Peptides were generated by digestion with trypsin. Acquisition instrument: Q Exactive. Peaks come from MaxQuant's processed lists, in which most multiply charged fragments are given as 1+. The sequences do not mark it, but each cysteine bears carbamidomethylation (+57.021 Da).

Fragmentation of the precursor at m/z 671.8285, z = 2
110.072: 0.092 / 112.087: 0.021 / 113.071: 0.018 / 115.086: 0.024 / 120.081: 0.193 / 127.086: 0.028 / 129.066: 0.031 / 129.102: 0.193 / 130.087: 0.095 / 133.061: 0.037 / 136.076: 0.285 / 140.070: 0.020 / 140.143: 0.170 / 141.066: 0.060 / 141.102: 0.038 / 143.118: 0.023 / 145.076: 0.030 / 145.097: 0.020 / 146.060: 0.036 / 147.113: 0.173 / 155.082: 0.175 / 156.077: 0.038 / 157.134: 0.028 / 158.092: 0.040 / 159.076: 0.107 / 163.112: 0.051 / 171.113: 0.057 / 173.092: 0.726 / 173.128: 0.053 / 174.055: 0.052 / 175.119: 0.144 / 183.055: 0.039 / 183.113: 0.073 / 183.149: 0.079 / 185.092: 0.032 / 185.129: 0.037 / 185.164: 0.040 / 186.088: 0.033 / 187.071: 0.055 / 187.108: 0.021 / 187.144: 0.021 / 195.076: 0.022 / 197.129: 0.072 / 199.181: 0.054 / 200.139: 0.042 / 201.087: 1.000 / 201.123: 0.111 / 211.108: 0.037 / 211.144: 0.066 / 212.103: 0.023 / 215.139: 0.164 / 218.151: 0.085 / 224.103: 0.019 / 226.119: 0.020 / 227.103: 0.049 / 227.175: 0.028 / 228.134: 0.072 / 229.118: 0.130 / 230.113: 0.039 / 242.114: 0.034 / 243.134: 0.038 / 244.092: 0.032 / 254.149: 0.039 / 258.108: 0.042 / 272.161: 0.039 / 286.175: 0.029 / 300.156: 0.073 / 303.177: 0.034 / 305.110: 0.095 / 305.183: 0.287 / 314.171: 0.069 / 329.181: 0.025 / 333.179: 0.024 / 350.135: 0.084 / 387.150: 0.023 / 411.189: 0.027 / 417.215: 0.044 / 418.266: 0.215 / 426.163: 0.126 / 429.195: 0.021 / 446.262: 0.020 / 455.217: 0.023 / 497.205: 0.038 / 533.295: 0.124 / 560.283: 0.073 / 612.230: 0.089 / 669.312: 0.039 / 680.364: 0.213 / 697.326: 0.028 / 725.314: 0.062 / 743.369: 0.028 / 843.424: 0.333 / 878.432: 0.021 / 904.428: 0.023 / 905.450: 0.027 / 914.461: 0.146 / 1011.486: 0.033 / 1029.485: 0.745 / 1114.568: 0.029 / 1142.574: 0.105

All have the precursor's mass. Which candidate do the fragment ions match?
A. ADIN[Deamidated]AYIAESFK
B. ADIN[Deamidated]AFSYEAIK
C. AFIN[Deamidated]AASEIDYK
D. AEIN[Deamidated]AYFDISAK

D

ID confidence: high
Matched peaks: y1 (147.113), y2 (218.151), y3 (305.183), y4 (418.266), y5 (533.295), y6 (680.364), y7 (843.424), y8 (914.461), y9 (1029.485), y10 (1142.574), b2 (201.087), b3 (314.171), b4 (429.195), y1-18 (129.102), y1-17 (130.087), y2-18 (200.139), y2-17 (201.123), y9-18 (1011.486), b4-18 (411.189), a2 (173.092), a3 (286.175), internal-SA-18 (141.066), internal-SA (159.076), internal-N[Deamidated]A (187.071), internal-EI-28 (215.139), internal-IN[Deamidated] (229.118), internal-EI (243.134), internal-ISA-18 (254.149), internal-ISA (272.161), internal-IN[Deamidated]A (300.156), internal-N[Deamidated]AY (350.135), internal-YFD (426.163), internal-N[Deamidated]AYF (497.205), imm(F) (120.081), imm(Y) (136.076)